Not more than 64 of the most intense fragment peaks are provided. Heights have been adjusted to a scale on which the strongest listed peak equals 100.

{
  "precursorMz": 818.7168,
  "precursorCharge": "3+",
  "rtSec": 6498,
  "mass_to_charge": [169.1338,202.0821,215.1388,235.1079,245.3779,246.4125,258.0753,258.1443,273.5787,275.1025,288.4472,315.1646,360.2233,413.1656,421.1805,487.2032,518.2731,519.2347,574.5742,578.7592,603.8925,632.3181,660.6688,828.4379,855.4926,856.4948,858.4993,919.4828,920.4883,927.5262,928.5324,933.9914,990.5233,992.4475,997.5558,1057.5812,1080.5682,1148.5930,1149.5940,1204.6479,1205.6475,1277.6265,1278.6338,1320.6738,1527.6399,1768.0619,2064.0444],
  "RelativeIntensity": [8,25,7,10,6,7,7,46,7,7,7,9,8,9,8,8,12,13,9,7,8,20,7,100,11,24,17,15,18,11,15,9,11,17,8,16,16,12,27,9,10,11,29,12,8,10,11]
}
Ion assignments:
- y_4, 519.2347
- y_5, 632.3181
- y_7, 828.4379
- b_9, 992.4475
- b_14, 1527.6399
Suggested sequence: THFSGVSFEYEGDAVPVLSPC[Carbamidomethyl]R
Assignment confidence: about even
Competing matches: n/a

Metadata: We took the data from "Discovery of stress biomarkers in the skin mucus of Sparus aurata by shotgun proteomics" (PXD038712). Source organism: Sparus aurata. Recorded for this sample: material: skin mucus; treatment: hypoxia. The digesting enzyme was trypsin. Instrument | Q Exactive.